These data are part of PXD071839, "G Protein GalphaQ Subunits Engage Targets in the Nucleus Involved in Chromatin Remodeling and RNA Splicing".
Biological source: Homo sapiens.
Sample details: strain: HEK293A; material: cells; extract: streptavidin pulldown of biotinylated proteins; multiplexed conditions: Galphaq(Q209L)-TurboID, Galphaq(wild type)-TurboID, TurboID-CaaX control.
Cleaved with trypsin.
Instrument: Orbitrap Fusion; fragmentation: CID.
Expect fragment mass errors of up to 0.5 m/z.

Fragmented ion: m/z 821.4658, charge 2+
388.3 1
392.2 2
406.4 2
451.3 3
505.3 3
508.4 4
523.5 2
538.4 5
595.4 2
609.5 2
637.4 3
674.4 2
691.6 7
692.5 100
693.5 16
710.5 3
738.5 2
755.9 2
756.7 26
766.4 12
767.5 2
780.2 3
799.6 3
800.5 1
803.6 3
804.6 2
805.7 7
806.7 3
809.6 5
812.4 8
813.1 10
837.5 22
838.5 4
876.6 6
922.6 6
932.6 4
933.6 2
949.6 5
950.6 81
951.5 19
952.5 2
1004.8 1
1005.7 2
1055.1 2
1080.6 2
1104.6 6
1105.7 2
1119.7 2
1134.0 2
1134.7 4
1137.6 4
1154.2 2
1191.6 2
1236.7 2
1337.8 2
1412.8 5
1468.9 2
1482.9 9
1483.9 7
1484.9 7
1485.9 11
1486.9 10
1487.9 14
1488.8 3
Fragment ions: 692.5 (y4), 950.6 (b6), 837.5 (b5), 951.5 (b6+i), 693.5 (y4+i), 766.4 (b4), 805.7 (y5), 922.6 (a6), 876.6 (y6), 508.4 (y2), 838.5 (b5+i), 932.6 (b6-18), 1134.7 (b8), 451.3 (y1), 637.4 (b3), 505.3 (b2-18), 806.7 (y5+i), 392.2 (b1), 595.4 (y3), 767.5 (b4+i), 609.5 (a3), 674.4 (y4-18), 1005.7 (y7), 738.5 (a4), 1191.6 (b9)
Call: (tmtpro)-SMNEAIPSGK(tmtpro)
Confidence in the match: 99%
Mods: a TMTpro tag on the N-terminus and a TMTpro tag on K10
Taxon: Homo sapiens
Neutral mass: 1640.917 Da
Residues whose order the peaks leave open: M2-N3